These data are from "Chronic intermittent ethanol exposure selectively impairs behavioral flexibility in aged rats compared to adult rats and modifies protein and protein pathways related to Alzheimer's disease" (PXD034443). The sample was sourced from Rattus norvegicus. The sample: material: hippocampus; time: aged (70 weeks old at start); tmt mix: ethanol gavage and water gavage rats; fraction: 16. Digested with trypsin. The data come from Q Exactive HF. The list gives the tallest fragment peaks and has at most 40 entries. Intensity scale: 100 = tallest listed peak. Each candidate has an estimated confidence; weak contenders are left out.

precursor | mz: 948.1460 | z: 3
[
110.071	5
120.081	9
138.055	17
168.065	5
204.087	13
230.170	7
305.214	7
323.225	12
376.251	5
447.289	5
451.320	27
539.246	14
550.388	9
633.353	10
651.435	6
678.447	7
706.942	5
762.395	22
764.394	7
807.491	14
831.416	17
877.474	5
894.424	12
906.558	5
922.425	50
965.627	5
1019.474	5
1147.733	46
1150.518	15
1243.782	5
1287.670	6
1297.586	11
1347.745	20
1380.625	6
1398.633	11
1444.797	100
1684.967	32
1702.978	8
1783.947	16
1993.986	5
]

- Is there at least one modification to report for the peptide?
  Affirmative: a TMTpro tag on the N-terminus, carbamidomethylation on C6 and a TMTpro tag on K21.

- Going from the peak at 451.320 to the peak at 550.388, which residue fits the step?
  It works out to 99.068, which fits valine (V) (residue mass 99.068).

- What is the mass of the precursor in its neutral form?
  Multiplying (m/z − 1.00728) by 3 gives a neutral mass of 2841.416 Da.

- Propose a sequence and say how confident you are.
    (tmtpro)-AAGEEC(cam)PMFTPPGGETVEQVK(tmtpro) - secure

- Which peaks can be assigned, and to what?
  120.08,imm F
305.21,intact tag
376.25,b1
447.29,b2
451.32,y1
539.25,internal PPGGET
550.39,y2
633.35,b4
678.45,y3
762.40,b5
807.49,y4
906.56,y5
922.43,b6
1019.47,b7
1150.52,b8
1297.59,b9
1347.75,y10
1380.63,b10-18
1398.63,b10
1444.80,y11

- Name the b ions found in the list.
  b1, b2, b4, b5, b6, b7, b8, b9 and b10.